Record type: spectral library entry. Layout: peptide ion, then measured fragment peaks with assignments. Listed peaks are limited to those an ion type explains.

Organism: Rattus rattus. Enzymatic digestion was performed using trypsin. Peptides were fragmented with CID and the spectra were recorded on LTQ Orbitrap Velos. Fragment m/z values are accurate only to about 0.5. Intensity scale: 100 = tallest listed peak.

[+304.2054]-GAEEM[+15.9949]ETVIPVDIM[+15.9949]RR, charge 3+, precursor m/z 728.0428
296.35 [48] [y4++]
362.34 [18] [b1]
433.40 [15] [b2]
562.37 [31] [b3]
591.39 [20] [y4]
608.59 [32] [y10++]
691.47 [47] [b4]
692.45 [24] [b4 iso1]
820.49 [16] [b5-H2O]
838.46 [45] [b5]
839.52 [20] [b5 iso1]
875.79 [100] [y14++]
885.59 [40] [y7-NH3]
886.55 [17] [y7-NH3 iso1]
902.56 [24] [y7]
967.62 [16] [b6]
1004.65 [23] [b15++]
1167.62 [14] [b8]
1280.66 [18] [b9]
1591.74 [20] [b12]
Confidence: 99%

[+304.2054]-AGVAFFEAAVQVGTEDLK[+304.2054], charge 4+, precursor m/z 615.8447
376.31 [10] [b1]
433.38 [10] [b2 or y1-H2O]
449.39 [19] [b6++]
451.35 [100] [y1]
452.37 [15] [y1 iso1]
483.77 [16] [y6++]
504.41 [8] [a3]
513.90 [38] [b7++]
532.33 [47] [b3]
533.44 [18] [b3 iso1]
549.48 [45] [b8++]
564.43 [15] [y2]
584.95 [46] [b9++]
634.54 [25] [b10++]
646.88 [30] [y9++]
679.50 [24] [y3]
682.57 [26] [y10++]
698.30 [11] [b11++]
709.05 [14] [y11-H2O++]
718.34 [23] [y11++]
748.31 [31] [b12++]
750.51 [52] [b5]
751.56 [16] [b5 iso1]
776.88 [8] [b13++]
782.74 [39] [y12++]
827.37 [14] [b14++]
856.21 [31] [y13++]
882.66 [9] [b15-H2O++]
897.62 [6] [b6]
949.30 [20] [b16++]
966.66 [12] [y6]
1026.71 [6] [b7]
1267.74 [7] [b10]
Confidence: 99%

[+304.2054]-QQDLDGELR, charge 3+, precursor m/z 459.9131
175.19 [4] [y1]
217.20 [8] [b1++]
288.33 [8] [y2]
295.42 [3] [y5++]
338.85 [38] [b3++]
351.78 [5] [y6++]
395.44 [30] [b4++]
417.36 [3] [y3]
433.37 [55] [b1]
434.39 [8] [b1 iso1]
464.45 [9] [y8-H2O++]
473.49 [16] [y8++]
474.36 [50] [y4]
475.35 [10] [y4 iso1]
561.37 [11] [b2]
562.37 [2] [b2 iso1]
571.35 [7] [y5-H2O]
589.35 [100] [y5]
590.33 [23] [y5 iso1]
659.41 [4] [b3-NH3]
676.45 [57] [b3]
677.43 [12] [b3 iso1]
684.44 [3] [y6-H2O]
702.48 [16] [y6]
703.47 [5] [y6 iso1]
789.53 [2] [b4]
799.51 [3] [y7-H2O]
817.51 [8] [y7]
818.47 [3] [y7 iso1]
927.58 [2] [y8-H2O]
945.58 [4] [y8]
Confidence: 99%

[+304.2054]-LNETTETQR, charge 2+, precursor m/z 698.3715
390.49 [9] [a1]
404.32 [26] [y3]
418.37 [43] [b1]
504.37 [7] [a2]
532.36 [21] [b2]
533.34 [16] [y4]
633.44 [10] [a3]
634.43 [21] [y5]
644.30 [7] [b3-NH3]
661.42 [33] [b3]
662.48 [16] [b3 iso1]
735.48 [46] [y6]
736.44 [10] [y6 iso1]
744.55 [7] [b4-H2O]
762.58 [8] [b4]
846.50 [14] [b5-NH3 or y7-H2O]
864.50 [25] [y7]
865.51 [11] [y7 iso1]
961.50 [16] [y8-NH3]
962.50 [8] [y8-NH3 iso1]
974.56 [8] [b6-H2O]
978.54 [100] [y8]
979.52 [38] [y8 iso1]
992.64 [23] [b6]
993.63 [11] [b6 iso1]
1221.66 [7] [b8]
Confidence: 99%